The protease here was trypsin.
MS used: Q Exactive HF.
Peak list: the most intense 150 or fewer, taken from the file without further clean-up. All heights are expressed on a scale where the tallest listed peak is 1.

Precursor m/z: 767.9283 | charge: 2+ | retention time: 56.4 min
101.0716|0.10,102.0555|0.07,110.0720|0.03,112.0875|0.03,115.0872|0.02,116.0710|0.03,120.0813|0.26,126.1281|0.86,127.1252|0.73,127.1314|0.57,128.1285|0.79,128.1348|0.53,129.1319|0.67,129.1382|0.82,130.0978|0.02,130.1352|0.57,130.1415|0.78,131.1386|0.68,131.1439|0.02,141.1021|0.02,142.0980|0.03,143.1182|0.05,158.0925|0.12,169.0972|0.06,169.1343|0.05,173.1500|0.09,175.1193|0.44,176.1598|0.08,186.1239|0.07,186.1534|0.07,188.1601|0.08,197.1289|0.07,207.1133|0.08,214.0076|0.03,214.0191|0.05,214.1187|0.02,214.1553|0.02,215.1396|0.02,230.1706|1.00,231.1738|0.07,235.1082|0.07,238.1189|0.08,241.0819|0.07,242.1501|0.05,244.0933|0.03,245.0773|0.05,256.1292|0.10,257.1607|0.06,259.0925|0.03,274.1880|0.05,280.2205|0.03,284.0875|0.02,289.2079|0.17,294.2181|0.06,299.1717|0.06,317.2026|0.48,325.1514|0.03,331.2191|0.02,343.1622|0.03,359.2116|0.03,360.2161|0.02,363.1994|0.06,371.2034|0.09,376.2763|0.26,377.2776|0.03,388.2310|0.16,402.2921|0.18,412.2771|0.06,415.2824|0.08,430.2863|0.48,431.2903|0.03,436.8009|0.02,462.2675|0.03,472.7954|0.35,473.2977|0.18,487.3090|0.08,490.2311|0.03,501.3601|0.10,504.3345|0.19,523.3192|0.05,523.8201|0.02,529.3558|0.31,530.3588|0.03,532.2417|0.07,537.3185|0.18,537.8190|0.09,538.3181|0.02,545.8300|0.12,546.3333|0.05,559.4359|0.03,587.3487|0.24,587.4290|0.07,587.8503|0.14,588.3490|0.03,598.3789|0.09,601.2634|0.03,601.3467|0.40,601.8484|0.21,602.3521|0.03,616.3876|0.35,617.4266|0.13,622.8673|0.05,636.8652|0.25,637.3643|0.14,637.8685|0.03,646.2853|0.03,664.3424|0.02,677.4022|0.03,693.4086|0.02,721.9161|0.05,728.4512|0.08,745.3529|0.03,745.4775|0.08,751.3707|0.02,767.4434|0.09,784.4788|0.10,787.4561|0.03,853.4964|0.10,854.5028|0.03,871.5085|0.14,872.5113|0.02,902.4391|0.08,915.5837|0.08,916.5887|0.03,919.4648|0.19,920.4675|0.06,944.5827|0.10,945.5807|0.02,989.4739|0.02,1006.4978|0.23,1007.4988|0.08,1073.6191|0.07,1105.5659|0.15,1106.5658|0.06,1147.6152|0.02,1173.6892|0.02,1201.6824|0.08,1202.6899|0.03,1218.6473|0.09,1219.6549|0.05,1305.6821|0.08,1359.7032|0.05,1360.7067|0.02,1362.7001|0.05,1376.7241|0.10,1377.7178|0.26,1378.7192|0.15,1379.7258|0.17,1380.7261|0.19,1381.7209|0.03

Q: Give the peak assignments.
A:
ion	m/z
cleaved tag	230.1706
reporter ion	126.1281
reporter ion	129.1382
reporter ion	128.1285
reporter ion	130.1415
reporter ion	127.1252
reporter ion	131.1386
reporter ion	129.1319
reporter ion	130.1352
reporter ion	127.1314
reporter ion	128.1348
b1	317.2026
b2	430.2863
y1	175.1193
b4	616.3876
b3	529.3558
immonium F	120.0813
y9	1006.4978
y8	919.4648
a2	402.2921
a1	289.2079
y3	388.2310
y10	1105.5659
b7	871.5085
y1-NH3	158.0925
b6	784.4788
b7-H2O	853.4964
a3	501.3601
SPA internal	256.1292
y3-NH3	371.2034
b4-H2O	598.3789
y11	1218.6473
y9 isotope	1007.4988
SPA-H2O internal	238.1189
y8-NH3	902.4391
cleaved tag isotope	231.1738
immonium E	102.0555
PASFE internal	532.2417
y8 isotope	920.4675
b2-H2O	412.2771
y2-NH3	257.1607
y10 isotope	1106.5658
y2	274.1880
y11 isotope	1219.6549
ENV internal	343.1622
PASFEN internal	646.2853
ENV-H2O internal	325.1514
b7-H2O isotope	854.5028
immonium R-NH3	112.0875
b3 isotope	530.3588
b2 isotope	431.2903
FENV internal	490.2311
y6	751.3707
reporter ion	131.1439
y5	664.3424
b7 isotope	872.5113
y9-NH3	989.4739
b9	1147.6152

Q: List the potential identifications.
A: (+229.16)-SLVSPASFENVR
Est. probability: 99%

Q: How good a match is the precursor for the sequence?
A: We calculate m/z 767.9250, so the error is +4.3 ppm.

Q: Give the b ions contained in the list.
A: b1, b2, b3, b4, b6, b7 and b9.